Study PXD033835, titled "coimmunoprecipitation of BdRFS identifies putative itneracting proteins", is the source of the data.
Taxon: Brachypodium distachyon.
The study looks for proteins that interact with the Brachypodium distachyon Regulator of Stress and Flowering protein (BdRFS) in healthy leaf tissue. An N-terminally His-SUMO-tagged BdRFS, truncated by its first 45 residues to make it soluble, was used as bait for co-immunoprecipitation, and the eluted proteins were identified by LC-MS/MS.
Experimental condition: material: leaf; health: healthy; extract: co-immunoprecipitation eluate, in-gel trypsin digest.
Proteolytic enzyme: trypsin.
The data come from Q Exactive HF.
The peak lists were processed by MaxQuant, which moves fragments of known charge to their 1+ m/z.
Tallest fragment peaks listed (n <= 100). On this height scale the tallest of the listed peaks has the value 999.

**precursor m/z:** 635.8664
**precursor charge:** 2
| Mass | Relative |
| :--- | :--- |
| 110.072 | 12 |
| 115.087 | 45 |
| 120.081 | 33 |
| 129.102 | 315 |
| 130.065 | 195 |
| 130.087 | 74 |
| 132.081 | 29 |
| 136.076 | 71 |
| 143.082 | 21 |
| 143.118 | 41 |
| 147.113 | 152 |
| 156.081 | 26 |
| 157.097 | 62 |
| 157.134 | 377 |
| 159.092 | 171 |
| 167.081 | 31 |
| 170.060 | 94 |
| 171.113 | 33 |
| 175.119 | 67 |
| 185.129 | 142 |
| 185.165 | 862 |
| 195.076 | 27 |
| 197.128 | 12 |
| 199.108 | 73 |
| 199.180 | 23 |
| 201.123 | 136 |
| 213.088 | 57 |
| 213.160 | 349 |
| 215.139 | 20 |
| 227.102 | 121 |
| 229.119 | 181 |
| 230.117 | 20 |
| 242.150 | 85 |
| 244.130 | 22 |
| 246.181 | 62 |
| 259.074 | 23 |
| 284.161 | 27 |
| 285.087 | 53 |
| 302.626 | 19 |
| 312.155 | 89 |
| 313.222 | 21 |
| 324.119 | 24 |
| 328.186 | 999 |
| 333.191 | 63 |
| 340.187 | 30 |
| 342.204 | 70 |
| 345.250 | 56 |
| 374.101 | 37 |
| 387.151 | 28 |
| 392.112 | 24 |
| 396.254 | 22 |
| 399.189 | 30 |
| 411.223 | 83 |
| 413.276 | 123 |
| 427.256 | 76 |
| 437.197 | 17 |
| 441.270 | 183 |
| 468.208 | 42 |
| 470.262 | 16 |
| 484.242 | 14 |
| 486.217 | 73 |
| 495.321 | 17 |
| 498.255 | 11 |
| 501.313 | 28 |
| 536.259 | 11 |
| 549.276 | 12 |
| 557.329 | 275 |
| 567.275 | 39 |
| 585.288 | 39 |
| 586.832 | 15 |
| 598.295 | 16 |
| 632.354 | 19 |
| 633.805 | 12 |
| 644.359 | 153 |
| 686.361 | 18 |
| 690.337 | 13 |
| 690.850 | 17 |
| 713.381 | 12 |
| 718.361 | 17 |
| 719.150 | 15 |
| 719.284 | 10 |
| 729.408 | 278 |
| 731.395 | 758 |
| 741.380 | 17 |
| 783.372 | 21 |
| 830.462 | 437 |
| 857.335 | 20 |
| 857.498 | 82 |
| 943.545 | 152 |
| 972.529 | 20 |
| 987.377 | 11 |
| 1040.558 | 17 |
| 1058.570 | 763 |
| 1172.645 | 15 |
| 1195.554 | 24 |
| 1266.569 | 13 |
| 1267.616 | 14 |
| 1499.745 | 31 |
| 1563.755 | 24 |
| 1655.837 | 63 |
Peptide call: VIDLVSSPDVVK
Chance of being right: 99%
PTMs: none; Error: +0.2 ppm; Backbone bonds with an ion: 9 of 11
Peak annotations:
mz,ion
147.113,y1
246.181,y2
345.250,y3
557.329,y5
644.359,y6
731.395,y7
830.462,y8
943.545,y9
1058.570,y10
213.160,b2
328.186,b3
441.270,b4
129.102,y1-H2O
130.087,y1-NH3
713.381,y7-H2O
1040.558,y10-H2O
185.165,a2
413.276,a4
201.123,internal ID-CO
213.088,internal PD
229.119,internal ID
312.155,internal PDV
342.204,internal IDL
387.151,internal SSPD
399.189,internal SPDV
411.223,internal PDVV